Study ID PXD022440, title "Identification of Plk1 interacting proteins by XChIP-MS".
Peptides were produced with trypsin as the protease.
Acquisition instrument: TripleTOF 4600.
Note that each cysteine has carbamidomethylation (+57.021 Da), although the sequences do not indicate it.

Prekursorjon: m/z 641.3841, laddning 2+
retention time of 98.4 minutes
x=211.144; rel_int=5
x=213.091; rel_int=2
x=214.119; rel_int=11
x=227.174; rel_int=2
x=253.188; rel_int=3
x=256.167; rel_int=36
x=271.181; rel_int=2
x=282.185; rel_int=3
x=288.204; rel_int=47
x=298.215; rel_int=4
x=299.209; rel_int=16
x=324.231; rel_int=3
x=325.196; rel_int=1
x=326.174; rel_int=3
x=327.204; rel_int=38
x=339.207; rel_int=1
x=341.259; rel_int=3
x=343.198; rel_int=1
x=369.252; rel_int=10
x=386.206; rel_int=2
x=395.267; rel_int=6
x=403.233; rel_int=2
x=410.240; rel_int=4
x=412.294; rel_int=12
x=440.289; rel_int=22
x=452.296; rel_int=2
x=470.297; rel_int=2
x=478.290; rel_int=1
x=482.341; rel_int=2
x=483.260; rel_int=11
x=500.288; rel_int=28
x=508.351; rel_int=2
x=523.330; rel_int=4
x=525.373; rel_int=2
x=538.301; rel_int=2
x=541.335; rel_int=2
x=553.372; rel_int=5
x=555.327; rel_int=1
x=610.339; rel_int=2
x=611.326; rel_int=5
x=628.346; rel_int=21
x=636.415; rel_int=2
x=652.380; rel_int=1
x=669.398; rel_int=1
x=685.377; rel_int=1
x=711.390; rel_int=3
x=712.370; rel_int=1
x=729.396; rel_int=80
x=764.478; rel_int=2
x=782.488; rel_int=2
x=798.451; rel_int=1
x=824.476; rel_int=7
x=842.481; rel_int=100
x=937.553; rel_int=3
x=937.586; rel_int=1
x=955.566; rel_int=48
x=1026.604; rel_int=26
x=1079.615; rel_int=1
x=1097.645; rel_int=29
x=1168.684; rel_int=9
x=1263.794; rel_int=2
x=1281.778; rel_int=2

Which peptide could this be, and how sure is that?
IAAAILTQPDLR
How sure: almost certain, 99%

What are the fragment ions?
int(PD) = 213.091 | int(AAA) = 214.119 | b3 = 256.167 | y2-NH3 = 271.181 | y2 = 288.204 | int(AIL) = 298.215 | a4 = 299.209 | int(PDL) = 326.174 | b4 = 327.204 | int(AAIL) = 369.252 | y3-NH3 = 386.206 | y3 = 403.233 | a5 = 412.294 | b5 = 440.289 | y8^2+ = 478.290 | y4-NH3 = 483.260 | y4 = 500.288 | b6 = 553.372 | y5-H2O = 610.339 | y5-NH3 = 611.326 | y5 = 628.346 | b7-H2O = 636.415 | y6-H2O = 711.390 | y6-NH3 = 712.370 | y6 = 729.396 | b8-H2O = 764.478 | b8 = 782.488 | y7-H2O = 824.476 | y7 = 842.481 | y8-H2O = 937.553 | y8 = 955.566 | y9 = 1026.604 | y10-H2O = 1079.615 | y10 = 1097.645 | y11 = 1168.684

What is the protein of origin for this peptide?
Aspartate aminotransferase (got2.S, A0A1L8GFD3), residues 323 to 334.

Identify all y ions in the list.
y2, y3, y4, y5, y6, y7, y8, y9, y10 and y11.

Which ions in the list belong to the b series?
b3, b4, b5, b6 and b8.